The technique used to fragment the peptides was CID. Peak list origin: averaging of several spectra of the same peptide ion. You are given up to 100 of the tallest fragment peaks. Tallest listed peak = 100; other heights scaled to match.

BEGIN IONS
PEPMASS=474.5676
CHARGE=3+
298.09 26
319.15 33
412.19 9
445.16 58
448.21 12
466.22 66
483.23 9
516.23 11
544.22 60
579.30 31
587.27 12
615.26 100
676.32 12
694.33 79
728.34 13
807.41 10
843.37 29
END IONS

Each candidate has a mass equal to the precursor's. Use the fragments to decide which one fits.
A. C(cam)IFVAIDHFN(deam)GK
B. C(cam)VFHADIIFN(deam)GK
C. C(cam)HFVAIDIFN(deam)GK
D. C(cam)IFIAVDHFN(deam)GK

Option C. Matched b and y ions stand at 2 for A, 7 for B, 11 for C and 2 for D.

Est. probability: 99%
Ion assignments: 319.15 = y3; 466.22 = y4; 579.30 = y5; 694.33 = y6; 807.41 = y7; 298.09 = b2; 445.16 = b3; 544.22 = b4; 615.26 = b5; 728.34 = b6; 843.37 = b7; 448.21 = y4-H2O; 676.32 = y6-H2O; 516.23 = a4; 587.27 = a5